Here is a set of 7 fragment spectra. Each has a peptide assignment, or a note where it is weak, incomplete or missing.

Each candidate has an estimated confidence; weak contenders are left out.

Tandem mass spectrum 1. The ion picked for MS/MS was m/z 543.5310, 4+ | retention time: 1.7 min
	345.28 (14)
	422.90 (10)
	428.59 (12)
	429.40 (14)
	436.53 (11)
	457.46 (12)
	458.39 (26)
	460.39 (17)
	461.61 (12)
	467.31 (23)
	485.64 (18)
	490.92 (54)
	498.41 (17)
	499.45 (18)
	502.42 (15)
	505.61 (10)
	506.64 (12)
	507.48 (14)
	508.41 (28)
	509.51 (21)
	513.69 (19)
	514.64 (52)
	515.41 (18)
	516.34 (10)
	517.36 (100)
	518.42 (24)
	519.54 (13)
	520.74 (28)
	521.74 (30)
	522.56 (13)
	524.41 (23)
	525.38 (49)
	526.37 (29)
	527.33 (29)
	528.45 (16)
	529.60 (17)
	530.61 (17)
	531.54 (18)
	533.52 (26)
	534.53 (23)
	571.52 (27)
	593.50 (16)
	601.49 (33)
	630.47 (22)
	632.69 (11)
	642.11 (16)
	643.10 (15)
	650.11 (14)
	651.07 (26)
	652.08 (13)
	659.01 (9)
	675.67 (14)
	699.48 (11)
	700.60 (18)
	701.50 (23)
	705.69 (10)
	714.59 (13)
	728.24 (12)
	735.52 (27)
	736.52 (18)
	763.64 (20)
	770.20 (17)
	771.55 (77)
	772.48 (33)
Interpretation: HH(ox)FEVDASYVVVAALGELAK, probability 0.15; H(ox)HFEVDASYVVVAALGELAK, probability 0.15
Fragment annotation (top candidate): [(460.39, "y4"), (517.36, "y5"), (518.42, "y5 13C"), (601.49, "b10^2+"), (630.47, "y6"), (651.07, "b11^2+"), (700.60, "b12^2+"), (701.50, "y7"), (771.55, "b14^2+")]

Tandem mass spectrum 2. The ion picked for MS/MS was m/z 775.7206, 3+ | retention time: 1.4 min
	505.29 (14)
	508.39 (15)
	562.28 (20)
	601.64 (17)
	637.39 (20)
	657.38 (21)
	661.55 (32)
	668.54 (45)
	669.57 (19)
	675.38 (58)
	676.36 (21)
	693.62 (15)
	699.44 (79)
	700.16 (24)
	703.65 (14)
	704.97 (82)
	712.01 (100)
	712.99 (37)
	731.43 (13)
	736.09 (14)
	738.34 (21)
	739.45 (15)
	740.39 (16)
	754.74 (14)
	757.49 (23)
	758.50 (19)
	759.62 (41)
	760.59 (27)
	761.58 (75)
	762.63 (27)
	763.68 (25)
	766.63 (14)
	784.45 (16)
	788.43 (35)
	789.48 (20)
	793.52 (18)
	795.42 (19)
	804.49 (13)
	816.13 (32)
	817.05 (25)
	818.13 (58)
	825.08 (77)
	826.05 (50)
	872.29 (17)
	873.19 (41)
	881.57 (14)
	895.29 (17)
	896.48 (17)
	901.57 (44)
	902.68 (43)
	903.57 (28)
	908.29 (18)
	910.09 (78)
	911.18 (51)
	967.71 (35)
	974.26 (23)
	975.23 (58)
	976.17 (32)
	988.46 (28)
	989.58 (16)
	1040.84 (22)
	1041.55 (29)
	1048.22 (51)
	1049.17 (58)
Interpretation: DLFEGLLISDVEGHPSP(ox)GVAEK, probability 0.30; DLFEGLLISDVEGH(ox)PSPGVAEK, probability 0.05
Fragment annotation (top candidate): [(505.29, "b4"), (562.28, "b5 or y11^2+"), (657.38, "b6-H2O or b12-H2O^2+"), (675.38, "b6"), (676.36, "b6 13C"), (788.43, "b7"), (789.48, "b7 13C"), (901.57, "b8"), (988.46, "b9"), (989.58, "b9 13C"), (1049.17, "y20^2+")]

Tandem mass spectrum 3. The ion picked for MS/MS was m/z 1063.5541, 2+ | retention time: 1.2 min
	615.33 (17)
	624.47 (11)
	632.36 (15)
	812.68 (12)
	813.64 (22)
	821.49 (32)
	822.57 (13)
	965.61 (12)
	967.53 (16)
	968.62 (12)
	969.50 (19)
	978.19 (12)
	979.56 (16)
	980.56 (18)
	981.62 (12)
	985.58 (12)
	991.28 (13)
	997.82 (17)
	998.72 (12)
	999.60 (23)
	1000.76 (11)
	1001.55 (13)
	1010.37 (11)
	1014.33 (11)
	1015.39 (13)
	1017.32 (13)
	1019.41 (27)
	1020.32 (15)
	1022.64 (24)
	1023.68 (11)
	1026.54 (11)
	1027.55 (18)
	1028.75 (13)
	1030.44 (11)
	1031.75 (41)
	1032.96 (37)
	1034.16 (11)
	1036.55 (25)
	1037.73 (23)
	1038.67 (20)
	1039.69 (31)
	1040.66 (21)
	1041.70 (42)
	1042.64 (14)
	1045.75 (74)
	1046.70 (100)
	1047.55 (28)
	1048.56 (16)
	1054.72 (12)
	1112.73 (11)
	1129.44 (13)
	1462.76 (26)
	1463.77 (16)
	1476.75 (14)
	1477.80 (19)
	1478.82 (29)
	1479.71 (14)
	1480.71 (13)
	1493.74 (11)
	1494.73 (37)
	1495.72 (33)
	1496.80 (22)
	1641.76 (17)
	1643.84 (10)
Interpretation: LNSAVFPSAQGGP(ox)LM(ox)HVIAGK, probability 0.30
Fragment annotation: [(615.33, "b6-NH3"), (624.47, "y6"), (632.36, "b6"), (821.49, "y16^2+"), (979.56, "y9-H2O"), (980.56, "y9-NH3"), (981.62, "y9-NH3 13C"), (1015.39, "b10"), (1129.44, "b12"), (1476.75, "y15-H2O"), (1494.73, "y15"), (1495.72, "y15 13C"), (1641.76, "y16")]

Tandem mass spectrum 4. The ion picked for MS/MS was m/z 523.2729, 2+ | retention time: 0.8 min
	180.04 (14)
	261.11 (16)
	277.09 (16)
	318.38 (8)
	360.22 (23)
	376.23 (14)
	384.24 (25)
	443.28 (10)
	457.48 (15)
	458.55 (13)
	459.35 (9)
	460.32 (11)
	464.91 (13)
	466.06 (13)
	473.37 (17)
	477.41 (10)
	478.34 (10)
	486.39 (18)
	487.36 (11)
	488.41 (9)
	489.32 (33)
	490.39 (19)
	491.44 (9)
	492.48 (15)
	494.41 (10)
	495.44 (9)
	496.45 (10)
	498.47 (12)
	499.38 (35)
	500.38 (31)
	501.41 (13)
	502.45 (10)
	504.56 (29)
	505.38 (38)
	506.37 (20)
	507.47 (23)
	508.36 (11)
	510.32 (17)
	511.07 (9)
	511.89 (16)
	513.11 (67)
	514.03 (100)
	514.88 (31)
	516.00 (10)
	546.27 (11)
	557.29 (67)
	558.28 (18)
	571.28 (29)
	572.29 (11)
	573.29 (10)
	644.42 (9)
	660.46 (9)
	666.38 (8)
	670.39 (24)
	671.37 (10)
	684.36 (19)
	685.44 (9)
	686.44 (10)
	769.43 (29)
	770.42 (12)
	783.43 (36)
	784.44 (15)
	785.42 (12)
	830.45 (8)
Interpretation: IM(diox)VLGGGPNR, probability 0.85
Fragment annotation: [(277.09, "b2"), (376.23, "b3"), (443.28, "y4"), (489.32, "b4"), (514.03, "p-H2O^2+"), (546.27, "b5"), (557.29, "y6"), (558.28, "y6 13C"), (660.46, "b7"), (670.39, "y7"), (671.37, "y7 13C"), (769.43, "y8"), (770.42, "y8 13C")]

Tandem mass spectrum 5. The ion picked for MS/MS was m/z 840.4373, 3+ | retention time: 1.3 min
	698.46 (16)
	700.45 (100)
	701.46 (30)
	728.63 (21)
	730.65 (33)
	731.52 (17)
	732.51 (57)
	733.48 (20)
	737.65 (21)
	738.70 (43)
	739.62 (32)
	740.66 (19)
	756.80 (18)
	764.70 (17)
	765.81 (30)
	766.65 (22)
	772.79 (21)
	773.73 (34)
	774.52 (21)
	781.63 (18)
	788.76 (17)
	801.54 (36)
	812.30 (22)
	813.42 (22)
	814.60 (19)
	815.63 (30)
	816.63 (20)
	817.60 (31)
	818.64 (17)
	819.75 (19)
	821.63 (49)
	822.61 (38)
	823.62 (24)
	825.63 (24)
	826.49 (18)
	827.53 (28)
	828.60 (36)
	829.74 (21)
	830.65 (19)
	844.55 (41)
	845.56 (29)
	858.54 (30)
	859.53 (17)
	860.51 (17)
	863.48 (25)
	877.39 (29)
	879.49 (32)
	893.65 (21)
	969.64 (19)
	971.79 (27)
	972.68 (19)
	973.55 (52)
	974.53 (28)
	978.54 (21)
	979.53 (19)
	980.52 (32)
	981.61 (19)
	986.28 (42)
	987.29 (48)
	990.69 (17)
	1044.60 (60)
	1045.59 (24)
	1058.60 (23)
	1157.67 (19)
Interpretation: DKFEIVTP(ox)SESILAEPTVSVVDK, probability 0.35
Fragment annotation: [(732.51, "b6"), (733.48, "b6 13C"), (738.70, "b13^2+"), (844.55, "y8"), (845.56, "y8 13C"), (973.55, "y9"), (974.53, "y9 13C"), (987.29, "b18^2+"), (1044.60, "y10"), (1045.59, "y10 13C"), (1157.67, "y11")]

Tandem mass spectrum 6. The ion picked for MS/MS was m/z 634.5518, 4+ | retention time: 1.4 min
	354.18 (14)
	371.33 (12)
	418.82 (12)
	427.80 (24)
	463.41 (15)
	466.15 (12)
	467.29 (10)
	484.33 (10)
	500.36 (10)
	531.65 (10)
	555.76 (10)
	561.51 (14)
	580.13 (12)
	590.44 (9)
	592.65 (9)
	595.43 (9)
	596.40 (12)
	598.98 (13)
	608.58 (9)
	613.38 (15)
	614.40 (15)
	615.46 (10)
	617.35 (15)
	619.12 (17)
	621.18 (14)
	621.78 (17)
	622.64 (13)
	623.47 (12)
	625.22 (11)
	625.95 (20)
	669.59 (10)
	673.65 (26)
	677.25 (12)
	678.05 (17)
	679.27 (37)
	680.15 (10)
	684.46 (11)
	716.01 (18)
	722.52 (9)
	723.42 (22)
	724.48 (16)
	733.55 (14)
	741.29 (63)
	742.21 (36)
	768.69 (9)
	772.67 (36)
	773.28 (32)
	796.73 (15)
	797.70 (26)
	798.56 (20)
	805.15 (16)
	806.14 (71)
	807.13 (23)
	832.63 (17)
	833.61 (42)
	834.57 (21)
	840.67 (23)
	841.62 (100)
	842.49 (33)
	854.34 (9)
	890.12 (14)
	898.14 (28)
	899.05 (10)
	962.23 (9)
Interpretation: QNQLEQLAEQYDELKH(ox)EFEK, probability 0.65
Fragment annotation: [(354.18, "b3-NH3"), (484.33, "b4"), (613.38, "b5"), (677.25, "y10^2+"), (741.29, "b6 or y11^2+"), (806.14, "y12^2+"), (833.61, "y6"), (834.57, "y6 13C"), (841.62, "y13^2+"), (854.34, "b7"), (898.14, "y14^2+"), (962.23, "y15^2+")]

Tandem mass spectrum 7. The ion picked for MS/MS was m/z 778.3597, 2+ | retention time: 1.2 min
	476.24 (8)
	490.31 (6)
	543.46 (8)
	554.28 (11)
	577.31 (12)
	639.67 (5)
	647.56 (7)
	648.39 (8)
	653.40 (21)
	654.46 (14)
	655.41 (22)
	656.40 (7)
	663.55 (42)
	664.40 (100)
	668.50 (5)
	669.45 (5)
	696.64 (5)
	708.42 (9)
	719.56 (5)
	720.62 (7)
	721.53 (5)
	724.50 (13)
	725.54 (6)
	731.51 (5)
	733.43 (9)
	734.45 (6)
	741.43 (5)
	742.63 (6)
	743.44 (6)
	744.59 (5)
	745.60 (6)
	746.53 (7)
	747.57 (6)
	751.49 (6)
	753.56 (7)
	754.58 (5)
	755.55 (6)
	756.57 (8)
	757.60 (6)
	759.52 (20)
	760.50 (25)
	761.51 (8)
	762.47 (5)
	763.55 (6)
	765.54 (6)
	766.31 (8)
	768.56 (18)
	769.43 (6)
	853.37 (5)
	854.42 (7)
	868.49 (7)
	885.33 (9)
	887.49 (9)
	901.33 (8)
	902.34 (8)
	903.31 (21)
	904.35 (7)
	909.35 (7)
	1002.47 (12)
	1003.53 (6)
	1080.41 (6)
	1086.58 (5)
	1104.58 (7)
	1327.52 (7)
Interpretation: DLPDLVYM(diox)TEAEK, probability 0.85
Fragment annotation: [(476.24, "y4"), (554.28, "b5"), (577.31, "y5"), (653.40, "b6"), (655.41, "y11-H2O^2+"), (664.40, "y11^2+"), (885.33, "y7-H2O"), (903.31, "y7"), (904.35, "y7 13C"), (1002.47, "y8"), (1003.53, "y8 13C"), (1080.41, "b9")]

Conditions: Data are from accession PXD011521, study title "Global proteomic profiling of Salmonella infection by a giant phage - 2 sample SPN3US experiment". The digesting enzyme was trypsin. These spectra were measured on LTQ Orbitrap Velos. The fragment scans are low resolution (about ±0.5 m/z).